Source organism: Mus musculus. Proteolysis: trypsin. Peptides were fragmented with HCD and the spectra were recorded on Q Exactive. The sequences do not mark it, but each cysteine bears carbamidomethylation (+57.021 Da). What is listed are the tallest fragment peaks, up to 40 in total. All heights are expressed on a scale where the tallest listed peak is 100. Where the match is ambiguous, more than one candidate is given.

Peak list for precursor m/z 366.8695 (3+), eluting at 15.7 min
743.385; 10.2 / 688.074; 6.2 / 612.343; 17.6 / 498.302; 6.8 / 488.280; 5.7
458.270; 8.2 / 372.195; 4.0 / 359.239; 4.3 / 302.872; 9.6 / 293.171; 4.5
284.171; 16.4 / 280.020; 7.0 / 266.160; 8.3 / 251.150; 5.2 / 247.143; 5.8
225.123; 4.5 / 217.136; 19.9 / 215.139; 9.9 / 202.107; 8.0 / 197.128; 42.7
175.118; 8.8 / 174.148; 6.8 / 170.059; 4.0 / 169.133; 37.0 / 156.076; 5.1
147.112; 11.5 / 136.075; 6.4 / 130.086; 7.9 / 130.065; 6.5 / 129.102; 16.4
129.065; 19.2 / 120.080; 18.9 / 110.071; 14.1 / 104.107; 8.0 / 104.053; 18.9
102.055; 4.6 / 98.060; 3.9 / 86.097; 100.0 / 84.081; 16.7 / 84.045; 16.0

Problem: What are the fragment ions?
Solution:
m/z 147.112: y1
m/z 284.171: y2
m/z 498.302: y4
m/z 612.343: y5
m/z 743.385: y6
m/z 372.195: y6++
m/z 129.102: y1-H2O
m/z 130.086: y1-NH3
m/z 266.160: y2-H2O
m/z 225.123: b2-H2O
m/z 102.055: a1
m/z 215.139: a2
m/z 251.150: LH internal
m/z 84.045: immonium E-H2O
m/z 84.081: immonium K-NH3
m/z 86.097: immonium L/I
m/z 104.053: immonium M
m/z 110.071: immonium H

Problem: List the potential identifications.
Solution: EILMNTLHK [99%]

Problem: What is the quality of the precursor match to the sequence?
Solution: The error is -3.3 ppm, given a calculated m/z of 366.8707.